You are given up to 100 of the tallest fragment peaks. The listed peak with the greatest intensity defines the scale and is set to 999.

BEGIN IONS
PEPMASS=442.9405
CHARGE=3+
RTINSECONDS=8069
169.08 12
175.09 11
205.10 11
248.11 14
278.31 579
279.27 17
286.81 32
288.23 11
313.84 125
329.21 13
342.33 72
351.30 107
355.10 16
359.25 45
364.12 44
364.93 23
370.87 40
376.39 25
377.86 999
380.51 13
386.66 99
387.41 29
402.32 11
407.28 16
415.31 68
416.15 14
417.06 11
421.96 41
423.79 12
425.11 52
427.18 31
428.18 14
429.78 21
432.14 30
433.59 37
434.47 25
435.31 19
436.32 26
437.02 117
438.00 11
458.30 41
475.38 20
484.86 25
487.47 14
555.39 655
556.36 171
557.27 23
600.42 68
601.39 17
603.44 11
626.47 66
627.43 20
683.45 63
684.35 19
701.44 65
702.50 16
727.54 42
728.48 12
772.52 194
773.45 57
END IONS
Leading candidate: (+229.16)-AWITAPVALR [secure, 99%]
Mods: a TMT 6/10/11-plex tag on the N-terminus; Formula: C60[13C]4H104N15[15N]O14; Error: -1.9 ppm; Intensity explained: 80%; Bond coverage: 5 of 9; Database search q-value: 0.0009; Species: Homo sapiens; Neutral mass: 1325.800 Da
Annotated peaks:
m/z 278.31: y5 2+
m/z 313.84: y6 2+
m/z 351.30: b4 2+
m/z 359.25: y3
m/z 377.86: b5-H2O 2+
m/z 386.66: b5 2+
m/z 437.02: p-H2O 3+
m/z 458.30: y4
m/z 484.86: b7 2+
m/z 555.39: y5
m/z 556.36: y5 13C
m/z 600.42: b3
m/z 601.39: b3 13C
m/z 626.47: y6
m/z 627.43: y6 13C
m/z 683.45: b4-H2O
m/z 684.35: b4-H2O 13C
m/z 701.44: b4
m/z 702.50: b4 13C
m/z 727.54: y7
m/z 728.48: y7 13C
m/z 772.52: b5
m/z 773.45: b5 13C

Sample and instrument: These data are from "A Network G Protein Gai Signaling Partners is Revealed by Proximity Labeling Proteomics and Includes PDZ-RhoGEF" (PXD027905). The sample originates from Homo sapiens. Peptides were produced with trypsin as the protease. Instrument: Orbitrap Fusion (fragmentation by CID). Fragments were measured at unit resolution, so match them within 0.5 m/z.